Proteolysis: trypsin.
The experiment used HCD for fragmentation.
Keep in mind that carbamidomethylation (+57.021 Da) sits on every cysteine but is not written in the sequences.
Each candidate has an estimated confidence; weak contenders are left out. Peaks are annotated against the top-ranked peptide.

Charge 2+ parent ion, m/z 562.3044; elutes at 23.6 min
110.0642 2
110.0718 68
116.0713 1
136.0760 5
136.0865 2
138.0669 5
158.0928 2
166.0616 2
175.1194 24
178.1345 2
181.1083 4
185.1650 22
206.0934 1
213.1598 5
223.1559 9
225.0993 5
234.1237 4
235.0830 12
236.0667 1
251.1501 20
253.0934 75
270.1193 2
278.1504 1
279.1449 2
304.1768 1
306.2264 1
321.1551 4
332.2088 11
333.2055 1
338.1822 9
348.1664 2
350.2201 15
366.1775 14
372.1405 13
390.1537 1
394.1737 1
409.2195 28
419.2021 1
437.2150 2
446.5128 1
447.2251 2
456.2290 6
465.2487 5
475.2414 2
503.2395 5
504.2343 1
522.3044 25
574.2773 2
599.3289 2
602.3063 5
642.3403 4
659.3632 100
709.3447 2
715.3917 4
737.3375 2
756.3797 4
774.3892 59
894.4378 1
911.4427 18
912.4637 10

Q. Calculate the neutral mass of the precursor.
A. The neutral mass is 1122.594 Da, from (m/z − 1.00728) × 2.

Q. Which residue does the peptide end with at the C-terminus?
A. Arginine, written R.

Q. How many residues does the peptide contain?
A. It contains 9 residues.

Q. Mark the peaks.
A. 175.1194 y1 +R; 338.1822 y2 +Y; 409.2195 y3 +A; 522.3044 y4 +I; 659.3632 y5 +H; 774.3892 y6 +D; 911.4427 y7 +H; 456.2290 y7++; 213.1598 b2 +VL; 350.2201 b3 +H; 465.2487 b4 +D; 602.3063 b5 +H; 715.3917 b6 +I; 158.0928 y1-NH3; 321.1551 y2-NH3; 642.3403 y5-NH3; 756.3797 y6-H2O; 447.2251 y7-H2O++; 332.2088 b3-H2O; 185.1650 a2; 223.1559 internal LH-CO; 225.0993 internal HD-CO; 251.1501 internal LH; 253.0934 internal HD; 366.1775 internal LHD; 390.1537 internal HDH; 437.2150 internal DHIA; 503.2395 internal LHDH; 110.0718 immonium H; 136.0760 immonium Y

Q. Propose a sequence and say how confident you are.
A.
1. VLHDHIAYR, 99%